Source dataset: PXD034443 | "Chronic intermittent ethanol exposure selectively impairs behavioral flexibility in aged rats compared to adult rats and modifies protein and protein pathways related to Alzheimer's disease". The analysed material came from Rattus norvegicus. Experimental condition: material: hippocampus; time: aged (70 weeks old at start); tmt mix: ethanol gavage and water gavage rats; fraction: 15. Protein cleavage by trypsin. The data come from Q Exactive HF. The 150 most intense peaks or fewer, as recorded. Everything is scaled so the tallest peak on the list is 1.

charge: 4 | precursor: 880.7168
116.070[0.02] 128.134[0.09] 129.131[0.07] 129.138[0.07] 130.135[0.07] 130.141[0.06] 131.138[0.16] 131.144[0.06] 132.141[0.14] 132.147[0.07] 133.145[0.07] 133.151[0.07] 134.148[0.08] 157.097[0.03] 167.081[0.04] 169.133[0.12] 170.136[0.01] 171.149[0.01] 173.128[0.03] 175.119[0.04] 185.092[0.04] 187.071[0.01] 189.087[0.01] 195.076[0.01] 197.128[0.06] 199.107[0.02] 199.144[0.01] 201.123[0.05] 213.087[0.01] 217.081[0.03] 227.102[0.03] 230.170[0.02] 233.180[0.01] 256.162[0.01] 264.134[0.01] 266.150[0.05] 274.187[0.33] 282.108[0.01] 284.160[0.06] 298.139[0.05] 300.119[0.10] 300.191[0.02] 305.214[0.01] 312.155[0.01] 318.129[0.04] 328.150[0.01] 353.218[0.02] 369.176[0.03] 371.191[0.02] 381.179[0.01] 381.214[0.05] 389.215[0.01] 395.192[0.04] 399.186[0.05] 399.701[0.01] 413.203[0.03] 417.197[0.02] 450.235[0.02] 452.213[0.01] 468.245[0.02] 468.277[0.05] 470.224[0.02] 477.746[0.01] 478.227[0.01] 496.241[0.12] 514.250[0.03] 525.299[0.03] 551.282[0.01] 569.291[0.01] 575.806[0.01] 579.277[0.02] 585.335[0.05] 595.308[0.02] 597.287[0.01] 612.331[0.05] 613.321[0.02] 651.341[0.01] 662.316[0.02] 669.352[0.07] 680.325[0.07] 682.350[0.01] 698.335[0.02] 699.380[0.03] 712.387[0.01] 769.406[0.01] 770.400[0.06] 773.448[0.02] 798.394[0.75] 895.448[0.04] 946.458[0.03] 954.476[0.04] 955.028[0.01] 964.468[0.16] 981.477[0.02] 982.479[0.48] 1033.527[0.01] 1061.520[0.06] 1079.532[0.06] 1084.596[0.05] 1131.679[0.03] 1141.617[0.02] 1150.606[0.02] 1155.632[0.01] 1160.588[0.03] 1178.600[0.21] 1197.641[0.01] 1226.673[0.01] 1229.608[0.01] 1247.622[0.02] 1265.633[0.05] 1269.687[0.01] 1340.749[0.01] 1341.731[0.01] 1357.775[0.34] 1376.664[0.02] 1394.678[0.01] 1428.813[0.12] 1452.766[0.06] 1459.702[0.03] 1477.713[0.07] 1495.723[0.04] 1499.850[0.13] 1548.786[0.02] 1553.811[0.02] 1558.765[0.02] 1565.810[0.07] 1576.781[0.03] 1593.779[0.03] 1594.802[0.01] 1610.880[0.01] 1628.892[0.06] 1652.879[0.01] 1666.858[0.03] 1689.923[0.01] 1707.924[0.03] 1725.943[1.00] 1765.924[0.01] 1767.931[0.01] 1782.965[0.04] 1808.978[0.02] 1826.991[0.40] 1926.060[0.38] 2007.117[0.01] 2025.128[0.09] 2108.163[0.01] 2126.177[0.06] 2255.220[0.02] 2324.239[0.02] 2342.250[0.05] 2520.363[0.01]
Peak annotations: 175.119 [y1+], 274.187 [y2+], 389.215 [y3+], 585.335 [y5+], 699.380 [y6+], 1131.679 [y7+], 1357.775 [y9+], 1428.813 [y10+], 1499.850 [y11+], 1628.892 [y12+], 1725.943 [y13+], 1826.991 [y14+], 1926.060 [y15+], 2025.128 [y16+], 2126.177 [y17+], 2255.220 [y18+], 2342.250 [y19+], 1269.687 [y21++], 468.277 [b1+], 525.299 [b2+], 612.331 [b3+], 669.352 [b4+], 798.394 [b5+], 895.448 [b6+], 982.479 [b7+], 1079.532 [b8+], 1178.600 [b9+], 1265.633 [b10+], 1394.678 [b11+], 1495.723 [b12+], 1594.802 [b13+], 682.350 [y6-NH3+], 1340.749 [y9-NH3+], 1610.880 [y12-H2O+], 1707.924 [y13-H2O+], 1808.978 [y14-H2O+], 955.028 [y15-NH3++], 2007.117 [y16-H2O+], 2108.163 [y17-H2O+], 2324.239 [y19-H2O+], 2520.363 [y21-H2O+], 651.341 [b4-H2O+], 964.468 [b7-H2O+], 1061.520 [b8-H2O+], 1160.588 [b9-H2O+], 1247.622 [b10-H2O+], 1376.664 [b11-H2O+], 1477.713 [b12-H2O+], 1576.781 [b13-H2O+], 770.400 [a5+], 1150.606 [a9+], 157.097 [PS-CO internal], 167.081 [PS-H2O internal], 169.133 [PV-CO internal], 171.149 [VV-CO internal], 173.128 [TV-CO internal], 185.092 [PS internal], 187.071 [GE internal], 189.087 [SE-CO internal], 197.128 [PV internal], 199.107 [TP internal], 199.144 [VV internal], 201.123 [TV internal], 217.081 [SE internal], 227.102 [EP internal], 266.150 [SPV-H2O internal], 284.160 [SPV internal], 298.139 [PEA internal], 300.119 [SET-H2O internal], 300.191 [TVV internal], 312.155 [PVD internal], 318.129 [SET internal], 328.150 [TPE internal], 369.176 [PEAA internal], 371.191 [SPVS internal], 381.214 [PSPV internal], 399.186 [TPEA internal], 413.203 [PVSE internal], 417.197 [VSET internal], 468.245 [PSPVS internal], 514.250 [PVSET internal], 597.287 [PSPVSE internal], 613.321 [PVSETV internal], 773.448 [PEK(tmtpro)N internal], 305.214 [tag ion], 128.134 [tag reporter], 129.131 [tag reporter], 129.138 [tag reporter], 130.135 [tag reporter], 130.141 [tag reporter], 131.138 [tag reporter], 131.144 [tag reporter], 132.141 [tag reporter], 132.147 [tag reporter], 133.145 [tag reporter], 133.151 [tag reporter], 134.148 [tag reporter], 170.136 [PV-CO internal M+1]
Interpretation: (tmtpro)-YGSGEPSPVSETVVTPEAAPEK(tmtpro)NPVDVR [99%]
Monoisotopic mass: 3518.8390 Da
Error: -0.3 ppm
Intensity explained: 87%
Bonds covered: 25 of 27
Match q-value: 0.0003
Precursor neutral mass: 3518.838 Da
Order not fixed by the main ion series: P20-E21, P24-V25